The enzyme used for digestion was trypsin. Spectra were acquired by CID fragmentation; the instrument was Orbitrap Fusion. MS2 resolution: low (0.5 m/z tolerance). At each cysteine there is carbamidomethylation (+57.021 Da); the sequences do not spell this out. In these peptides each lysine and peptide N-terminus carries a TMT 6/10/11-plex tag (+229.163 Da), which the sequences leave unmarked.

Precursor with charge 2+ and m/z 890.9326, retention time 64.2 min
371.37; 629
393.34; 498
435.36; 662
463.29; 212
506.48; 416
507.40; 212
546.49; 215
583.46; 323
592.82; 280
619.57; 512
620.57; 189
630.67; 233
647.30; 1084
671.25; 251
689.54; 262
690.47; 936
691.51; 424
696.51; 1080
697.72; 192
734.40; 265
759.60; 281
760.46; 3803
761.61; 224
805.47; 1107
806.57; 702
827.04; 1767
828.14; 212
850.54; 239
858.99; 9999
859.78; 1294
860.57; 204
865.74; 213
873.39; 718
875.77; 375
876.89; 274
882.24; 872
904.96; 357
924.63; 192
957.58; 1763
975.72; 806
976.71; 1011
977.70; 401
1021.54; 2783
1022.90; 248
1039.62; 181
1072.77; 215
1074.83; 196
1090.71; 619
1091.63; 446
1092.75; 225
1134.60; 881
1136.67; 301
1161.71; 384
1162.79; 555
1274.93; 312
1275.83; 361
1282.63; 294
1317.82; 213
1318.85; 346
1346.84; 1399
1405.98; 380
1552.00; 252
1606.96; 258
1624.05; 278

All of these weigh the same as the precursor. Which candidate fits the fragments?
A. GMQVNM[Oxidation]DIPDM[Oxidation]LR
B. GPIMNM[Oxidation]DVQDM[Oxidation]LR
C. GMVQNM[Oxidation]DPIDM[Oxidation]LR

Best fit: A

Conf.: very high
Fragment assignments:
mz,ion
435.36,y3
647.30,y5
760.46,y6
1136.67,y9
546.49,b3
759.60,b5
1021.54,b7
1134.60,b8
882.24,precursor-H2O 2+
761.61,y6 13C